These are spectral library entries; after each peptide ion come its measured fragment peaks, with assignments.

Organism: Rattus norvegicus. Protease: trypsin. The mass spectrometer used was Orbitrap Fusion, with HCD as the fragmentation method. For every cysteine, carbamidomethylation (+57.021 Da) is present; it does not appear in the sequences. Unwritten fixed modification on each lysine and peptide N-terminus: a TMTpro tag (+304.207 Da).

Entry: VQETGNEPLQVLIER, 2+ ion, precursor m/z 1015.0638
```text
158.092[8] (y1-NH3)
173.501[36]
175.119[61] (y1)
183.149[10] (int PL-CO)
211.144[10] (int PL)
228.134[8] (int QV)
228.171[10]
230.170[30]
233.180[14]
242.149[6] (int LQ)
269.125[5]
287.134[6] (y2-NH3)
304.161[13] (y2)
304.230[9]
305.214[64] (whole tag)
339.202[45] (int PLQ)
341.218[9] (int LQV)
376.288[69] (a1)
404.283[100] (b1)
417.246[7] (y3)
438.271[25] (int PLQV)
450.234[6]
451.319[10]
504.347[5] (a2)
522.768[7]
530.329[15] (y4)
531.773[14]
532.274[19]
532.341[37] (b2)
551.355[13] (int PLQVL)
558.289[5]
629.397[15] (y5)
633.388[12] (a3)
642.236[8]
661.383[23] (b3)
664.438[6] (int PLQVLI)
758.459[6]
762.432[7] (b4)
763.434[8]
819.451[10] (b5)
933.495[15] (b6)
967.592[50] (y8)
968.595[67]
1007.057[9]
1034.545[5] (a7)
1062.537[28] (b7)
1096.634[7] (y9)
1097.638[11]
1211.684[6]
1267.699[11] (y11)
1268.699[24]
1368.745[11] (y12)
1369.748[23]
1480.776[5] (y13-NH3)
1498.793[19]
1609.822[10]
1626.849[25]
1725.918[6]
1852.971[6]
1856.983[8]
1868.988[23]
1869.988[35]
1872.999[23]
1875.005[34]
```
Match confidence: firm, 99%

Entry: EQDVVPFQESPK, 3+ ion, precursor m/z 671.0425
```text
120.081[17] (imm(F))
152.071[3]
157.098[2] (int SP-CO)
162.055[2]
165.103[4]
169.098[2]
175.119[4]
185.093[2] (int SP)
199.072[2]
212.104[2]
213.087[2]
217.134[36] (int PF-CO)
227.067[2]
230.114[3] (int QE-CO)
230.171[9]
233.181[5]
240.098[4] (int QE-H2O)
241.082[5]
244.093[3] (int QD)
245.129[21] (int PF)
258.109[9] (int QE)
262.156[6]
274.690[12] (y2²⁺)
276.135[8] (int FQ)
305.215[12] (whole tag)
310.104[2]
327.131[4] (int QES-H2O)
328.115[3]
339.176[2]
345.141[4] (int QES)
373.188[18] (int PFQ)
388.289[5]
390.305[2]
401.288[3]
405.177[2] (int FQE)
406.263[4] (a1)
418.299[3]
434.258[18] (b1)
451.321[29] (y1)
475.321[4]
502.231[4] (int PFQE)
508.343[4]
546.358[6]
548.374[56] (y2)
562.317[8] (b2)
595.375[3]
605.359[2]
617.396[4] (y3-H2O)
635.406[15] (y3)
676.342[3]
677.344[100] (b3)
707.355[4]
732.424[3]
746.438[3] (y4-H2O)
748.417[8] (a4)
764.449[7] (y4)
776.377[4]
776.412[48] (b4)
794.387[4]
847.487[5] (a5)
875.481[26] (b5)
892.507[2] (y5)
971.519[3]
972.523[5]
```
Match confidence: firm, 99%

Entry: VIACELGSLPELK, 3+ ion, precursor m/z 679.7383
```text
120.081[8]
141.066[3]
145.061[4] (int GS)
175.119[10]
197.129[7]
199.072[16]
199.108[40] (int PE-CO)
215.139[5] (int EL-CO)
225.124[5] (int EL-H2O)
227.103[54] (int PE)
230.171[16]
232.076[4] (int AC)
233.181[11]
240.135[13]
243.135[4] (int EL)
254.150[4]
290.081[16] (int CE)
294.706[14]
303.220[7]
305.215[17] (whole tag)
329.217[15]
340.187[8] (int LPE)
361.119[5] (int ACE)
374.722[6]
376.289[17] (a1)
388.289[5]
393.226[6]
393.739[8]
395.754[13] (y4²⁺)
404.284[68] (b1)
434.258[6]
451.321[71] (y1)
491.280[3]
516.366[3]
517.368[66] (b2)
522.268[3]
562.317[14]
564.406[52] (y2)
588.406[83] (b3)
602.349[4]
633.354[22]
651.312[4]
657.427[32]
675.438[7] (y3-H2O)
693.448[25] (y3)
704.391[18]
720.441[8] (a4)
748.436[39] (b4)
764.398[4]
775.428[10]
786.469[8]
790.501[82] (y4)
836.436[4]
849.484[13] (a5)
877.479[100] (b5)
922.466[8]
923.469[8]
990.564[9] (b6)
1035.551[3]
1036.552[6]
1047.585[8] (b7)
1116.607[21] (b8-H2O)
1134.617[6] (b8)
1262.647[6]
```
Match confidence: firm, 99%

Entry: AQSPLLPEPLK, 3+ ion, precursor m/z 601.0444
```text
120.081[4]
136.076[6]
147.077[5]
181.061[2]
181.098[2]
183.150[49] (int PL-CO)
198.088[2]
199.108[56] (int PE-CO)
209.093[4] (int PE-H2O)
211.145[19] (int PL)
227.103[38] (int PE)
230.171[15]
232.178[3]
233.181[7]
238.662[2]
252.659[4]
278.657[3]
282.178[2]
282.706[2] (y2²⁺)
287.170[27]
296.175[5]
298.177[1] (int SPL)
305.215[18] (whole tag)
313.186[2]
321.699[2]
324.156[3] (int PEP)
324.229[2] (int PLL)
331.233[23] (y3²⁺)
335.696[4]
340.187[2] (int LPE)
344.702[2]
348.257[11] (a1)
376.252[44] (b1)
388.289[6]
393.279[3]
432.295[2]
450.318[2]
451.321[100] (y1)
476.316[7] (a2)
488.315[2]
504.311[47] (b2)
561.333[2]
563.349[15] (a3)
564.406[44] (y2)
566.327[3]
573.333[56] (b3-H2O)
574.389[2]
590.341[3]
591.344[91] (b3)
626.397[5]
658.387[2]
660.401[3] (a4)
661.459[80] (y3)
670.386[7] (b4-H2O)
688.396[5] (b4)
772.490[5] (y4-H2O)
773.486[31] (a5)
779.438[5]
790.501[4] (y4)
801.480[54] (b5)
851.533[2]
886.569[5] (a6)
887.552[11] (y5)
914.564[6] (b6)
```
Match confidence: firm, 99%

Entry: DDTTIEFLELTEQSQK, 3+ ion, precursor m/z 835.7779
```text
120.081[64] (imm(F))
136.076[6]
140.659[5]
155.082[6]
158.093[7]
175.119[35]
183.150[9]
201.124[7]
204.087[5]
212.104[6]
215.139[6]
226.432[22]
226.439[19]
229.130[9]
230.171[28]
232.177[6]
233.181[9]
243.134[6]
246.156[100]
305.215[33] (whole tag)
348.257[16]
390.304[7]
404.283[9]
416.723[5]
418.299[32]
420.242[8] (b1)
451.321[59] (y1)
475.321[20]
490.252[7]
535.268[10] (b2)
548.374[8]
574.390[16]
578.329[10]
579.381[16] (y2)
649.367[25]
666.412[21] (y3)
680.433[6]
682.333[5]
691.943[5]
703.375[7]
709.785[5]
719.355[7] (b4-H2O)
737.364[24] (b4)
751.468[7]
762.453[6]
774.409[19]
804.430[16]
850.447[16] (b5)
979.492[50] (b6)
992.504[8]
996.084[6]
1003.505[6]
1015.511[5]
1107.552[10]
1126.558[19] (b7)
1146.581[6]
1236.583[7]
1291.500[5]
1438.182[6]
1467.709[6]
1531.687[5]
1567.825[6]
2204.141[6]
2443.291[6]
```
Match confidence: firm, 99%